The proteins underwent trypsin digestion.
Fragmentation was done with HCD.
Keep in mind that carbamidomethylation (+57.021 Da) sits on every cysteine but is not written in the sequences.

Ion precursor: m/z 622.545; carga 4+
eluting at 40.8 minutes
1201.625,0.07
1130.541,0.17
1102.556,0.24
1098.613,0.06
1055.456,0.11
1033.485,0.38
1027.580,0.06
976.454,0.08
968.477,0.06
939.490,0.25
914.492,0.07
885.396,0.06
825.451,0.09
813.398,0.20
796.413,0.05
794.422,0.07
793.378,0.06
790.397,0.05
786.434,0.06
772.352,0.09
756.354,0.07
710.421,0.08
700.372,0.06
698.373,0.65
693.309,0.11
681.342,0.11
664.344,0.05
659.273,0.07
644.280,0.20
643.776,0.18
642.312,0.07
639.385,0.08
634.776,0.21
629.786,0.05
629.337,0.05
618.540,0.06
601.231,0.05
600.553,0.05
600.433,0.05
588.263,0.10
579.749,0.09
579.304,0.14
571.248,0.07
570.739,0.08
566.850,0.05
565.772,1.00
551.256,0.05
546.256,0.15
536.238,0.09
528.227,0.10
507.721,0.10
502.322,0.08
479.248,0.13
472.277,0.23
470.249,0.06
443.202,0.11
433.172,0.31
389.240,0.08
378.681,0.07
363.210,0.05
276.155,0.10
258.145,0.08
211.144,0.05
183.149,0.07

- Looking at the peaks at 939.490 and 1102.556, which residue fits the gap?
  The gap comes to 163.066. The residue that fits is tyrosine (Y), residue mass 163.063.

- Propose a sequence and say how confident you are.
  NARHYNEEGSQVYNDAHILEK [0.99]

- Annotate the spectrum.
  y2 = 276.16, y3 = 389.24, y4 = 502.32, y5 = 639.39, y6 = 710.42, y7 = 825.45, y8 = 939.49, y8 2+ = 470.25, y9 = 1102.56, y10 = 1201.63, b4 = 479.25, b5 = 642.31, b6 = 756.35, b6 2+ = 378.68, b7 = 885.40, b7 2+ = 443.20, b8 2+ = 507.72, b9 2+ = 536.24, b10 2+ = 579.75, b11 2+ = 643.78, b12 2+ = 693.31, y2-H2O = 258.15, y14-NH3 2+ = 793.38, b10-H2O 2+ = 570.74, b11-H2O 2+ = 634.78, b11 2+ iso1 = 644.28

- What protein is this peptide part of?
  Protein polybromo-1 (PBRM1, Q86U86), residues 596 to 616.

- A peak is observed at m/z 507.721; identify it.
  What appears at m/z 507.721 is b8 2+, namely the first 8 residues (NARHYNEE), charge 2+.

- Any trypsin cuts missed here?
  1 missed: after R3.

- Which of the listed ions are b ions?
  b4, b5, b6, b7, b8, b9, b10, b11 and b12.